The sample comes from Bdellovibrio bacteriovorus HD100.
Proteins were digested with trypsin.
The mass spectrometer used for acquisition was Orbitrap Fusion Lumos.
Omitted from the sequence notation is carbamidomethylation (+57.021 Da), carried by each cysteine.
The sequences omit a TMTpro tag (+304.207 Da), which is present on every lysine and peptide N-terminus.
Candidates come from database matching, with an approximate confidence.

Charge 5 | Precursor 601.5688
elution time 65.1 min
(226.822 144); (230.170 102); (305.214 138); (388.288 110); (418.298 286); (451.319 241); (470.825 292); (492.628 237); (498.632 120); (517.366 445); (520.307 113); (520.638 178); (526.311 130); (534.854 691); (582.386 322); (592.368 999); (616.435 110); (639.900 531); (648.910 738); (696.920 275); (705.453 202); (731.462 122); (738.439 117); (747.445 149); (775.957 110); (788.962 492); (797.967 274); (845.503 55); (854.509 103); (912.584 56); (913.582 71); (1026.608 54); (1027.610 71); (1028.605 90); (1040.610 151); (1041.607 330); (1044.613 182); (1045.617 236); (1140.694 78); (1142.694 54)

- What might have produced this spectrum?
  IVVDKDNTTIIDGAGKK [0.99]

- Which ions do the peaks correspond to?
  592.368 (y6²⁺) | 648.910 (y7²⁺) | 534.854 (y5²⁺) | 639.900 (b6²⁺) | 788.962 (b9-H2O²⁺) | 517.366 (b2) | 582.386 (b5²⁺) | 470.825 (y3²⁺) | 418.298 (b1) | 696.920 (b7²⁺) | 797.967 (b9²⁺) | 451.319 (y1) | 705.453 (y8²⁺) | 747.445 (b8²⁺) | 305.214 (cleaved tag) | 731.462 (b4) | 738.439 (b8-H2O²⁺) | 616.435 (b3) | 854.509 (b10²⁺) | 845.503 (b10-H2O²⁺)

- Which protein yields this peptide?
  Chaperonin GroEL (groEL, Q6MRI1), residues 322 to 338.